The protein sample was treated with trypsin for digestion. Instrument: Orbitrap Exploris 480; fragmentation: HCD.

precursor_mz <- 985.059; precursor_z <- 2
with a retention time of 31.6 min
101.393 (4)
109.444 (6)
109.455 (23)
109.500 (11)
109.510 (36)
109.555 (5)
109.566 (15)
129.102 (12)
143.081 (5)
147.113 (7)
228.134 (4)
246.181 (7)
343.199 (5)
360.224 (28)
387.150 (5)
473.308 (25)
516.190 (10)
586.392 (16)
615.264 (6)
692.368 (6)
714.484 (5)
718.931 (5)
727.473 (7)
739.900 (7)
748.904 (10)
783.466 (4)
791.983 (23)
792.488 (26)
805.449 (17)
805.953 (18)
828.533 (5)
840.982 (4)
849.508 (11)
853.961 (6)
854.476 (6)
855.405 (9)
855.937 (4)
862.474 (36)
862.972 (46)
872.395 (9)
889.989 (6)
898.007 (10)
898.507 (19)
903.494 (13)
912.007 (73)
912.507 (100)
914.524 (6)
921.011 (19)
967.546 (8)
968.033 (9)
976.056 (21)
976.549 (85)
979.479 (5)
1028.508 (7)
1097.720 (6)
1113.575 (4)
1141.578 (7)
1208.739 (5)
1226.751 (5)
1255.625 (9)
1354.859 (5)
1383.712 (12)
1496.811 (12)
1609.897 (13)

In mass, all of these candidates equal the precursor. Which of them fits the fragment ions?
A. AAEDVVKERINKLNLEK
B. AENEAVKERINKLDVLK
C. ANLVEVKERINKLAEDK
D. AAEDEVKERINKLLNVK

Candidate D. Series b and y, matched ions: 6 for A, 2 for B, 3 for C and 29 for D.

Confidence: 99%
Fragment assignments:
  147.11 y1
  246.18 y2
  360.22 y3
  473.31 y4
  586.39 y5
  714.48 y6
  828.53 y7
  1097.72 y9
  1226.75 y10
  1354.86 y11
  727.47 y12(2+)
  791.98 y13(2+)
  849.51 y14(2+)
  143.08 b2
  387.15 b4
  516.19 b5
  615.26 b6
  872.40 b8
  1028.51 b9
  1141.58 b10
  1255.63 b11
  1383.71 b12
  692.37 b12(2+)
  1496.81 b13
  748.90 b13(2+)
  1609.90 b14
  805.45 b14(2+)
  862.47 b15(2+)
  912.01 b16(2+)
  129.10 y1-H2O
  343.20 y3-NH3
  1208.74 y10-H2O
  783.47 y13-NH3(2+)
  840.98 y14-NH3(2+)
  739.90 b13-H2O(2+)
  853.96 b15-NH3(2+)
  903.49 b16-NH3(2+)
  976.06 prec-H2O(2+)
  976.55 prec-NH3(2+)
  228.13 internal IN
  792.49 y13(2+) isotope
  805.95 b14(2+) isotope
  862.97 b15(2+) isotope
  912.51 b16(2+) isotope